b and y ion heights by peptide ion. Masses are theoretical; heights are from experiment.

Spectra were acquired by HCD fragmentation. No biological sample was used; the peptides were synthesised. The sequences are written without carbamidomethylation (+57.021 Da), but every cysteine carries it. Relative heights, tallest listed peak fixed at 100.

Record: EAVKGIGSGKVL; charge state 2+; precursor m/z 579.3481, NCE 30
132.1019 10 [y1]
201.0870 32 [b2]
231.1703 33 [y2]
300.1554 15 [b3]
359.2653 3 [y3]
416.2867 3 [y4]
428.2504 3 [b4]
429.7740 14 [y9^2]
464.2665 13 [b10^2]
485.2718 6 [b5]
503.3188 3 [y5]
513.8007 100 [b11^2]
514.8268 5 [y11^2]
560.3402 16 [y6]
598.3559 15 [b6]
655.3774 4 [b7]
673.4243 4 [y7]
730.4457 33 [y8]
742.4094 4 [b8]
799.4308 14 [b9]
858.5407 16 [y9]
927.5258 30 [b10]
957.6091 3 [y10]

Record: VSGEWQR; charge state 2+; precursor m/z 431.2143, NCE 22
175.1190 5 [y1]
187.1077 46 [b2]
244.1292 1 [b3]
303.1775 5 [y2]
338.1641 4 [y5^2]
373.1718 6 [b4]
381.6801 13 [y6^2]
489.2568 20 [y3]
618.2994 6 [y4]
675.3209 100 [y5]
687.3097 1 [b6]
762.3529 98 [y6]

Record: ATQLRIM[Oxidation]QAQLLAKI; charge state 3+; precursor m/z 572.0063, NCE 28
132.1019 7 [y1]
173.0921 28 [b2]
260.1969 15 [y2]
285.6715 2 [b5^2]
301.1506 5 [b3]
331.2340 10 [y3]
342.2136 2 [b6^2]
343.2340 2 [y6^2]
414.2347 2 [b4]
415.7313 3 [b7^2]
444.3181 12 [y4]
479.7606 14 [b8^2]
515.2791 11 [b9^2]
516.2995 3 [y9^2]
557.4021 14 [y5]
572.8416 6 [y10^2]
579.3084 11 [b10^2]
635.8505 9 [b11^2]
650.8921 23 [y11^2]
683.4199 4 [b6]
685.4607 15 [y6]
692.3925 3 [b12^2]
707.4341 57 [y12^2]
727.9110 2 [b13^2]
756.4978 7 [y7]
771.4634 100 [y13^2]
821.9873 10 [y14^2]
830.4553 5 [b7]
884.5564 3 [y8]
958.5139 3 [b8]
1029.5510 3 [b9]
1031.5918 2 [y9]
1144.6759 1 [y10]
1157.6095 2 [b10]

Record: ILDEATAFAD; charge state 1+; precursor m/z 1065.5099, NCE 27
352.1503 20 [y3]
471.2449 36 [b4]
524.2351 35 [y5]
542.2820 47 [b5]
595.2722 47 [y6]
643.3297 35 [b6]
714.3668 100 [b7]
839.3417 23 [y8]
861.4352 95 [b8]
932.4724 78 [b9]
952.4258 25 [y9]

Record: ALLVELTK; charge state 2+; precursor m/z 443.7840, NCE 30
147.1128 10 [y1]
185.1284 59 [b2]
248.1605 22 [y2]
298.2125 21 [b3]
351.7234 4 [y6^2]
361.2445 15 [y3]
408.2655 4 [y7^2]
490.2871 49 [y4]
589.3555 67 [y5]
702.4396 100 [y6]
815.5237 5 [y7]

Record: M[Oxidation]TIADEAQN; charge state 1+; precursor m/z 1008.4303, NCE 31
133.0608 2 [y1]
249.0903 95 [b2]
261.1194 42 [y2]
332.1565 17 [y3]
362.1744 100 [b3]
433.2115 43 [b4]
461.1991 5 [y4]
548.2385 50 [b5]
576.2260 6 [y5]
647.2631 12 [y6]
677.2811 31 [b6]
748.3182 27 [b7]
760.3472 5 [y7]
876.3768 9 [b8]

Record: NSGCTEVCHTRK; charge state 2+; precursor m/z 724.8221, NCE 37
147.1128 40 [y1]
202.0822 71 [b2]
259.1037 17 [b3]
303.2139 13 [y2]
404.2616 20 [y3]
515.7585 19 [y8^2]
541.3205 54 [y4]
624.2846 14 [y10^2]
667.8006 20 [y11^2]
701.3511 100 [y5]
800.4196 66 [y6]
929.4622 58 [y7]
1030.5099 67 [y8]
1190.5405 23 [y9]
1247.5620 32 [y10]

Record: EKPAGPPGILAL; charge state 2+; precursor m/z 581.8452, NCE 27
132.1019 41 [y1]
203.1390 100 [y2]
258.1448 8 [b2]
316.2231 19 [y3]
367.6952 2 [b8^2]
424.2372 25 [b9^2]
426.2347 9 [b4]
429.3072 1 [y4]
480.7793 60 [b10^2]
483.2562 7 [b5]
516.2979 55 [b11^2]
517.3239 1 [y11^2]
580.3090 2 [b6]
583.3813 6 [y6]
677.3617 2 [b7]
680.4341 15 [y7]
734.3832 11 [b8]
737.4556 12 [y8]
808.4927 1 [y9]
847.4672 70 [b9]
905.5455 69 [y10]
960.5513 81 [b10]
1031.5884 28 [b11]

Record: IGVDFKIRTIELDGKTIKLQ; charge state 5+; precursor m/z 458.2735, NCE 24
147.0764 17 [y1]
171.1128 17 [b2]
270.1812 8 [b3]
301.6972 8 [y5^2]
385.2082 67 [b4]
388.2554 17 [y3]
394.2554 100 [y7^2]
451.7689 17 [y8^2]
500.9522 8 [b13^3]
501.3395 17 [y4]
508.3109 17 [y9^2]
543.3296 58 [y14^3]
586.0279 17 [y15^3]
602.3872 42 [y5]
635.0507 25 [y16^3]
636.8691 17 [b11^2]
673.3930 83 [y17^3]
676.7333 17 [b18^3]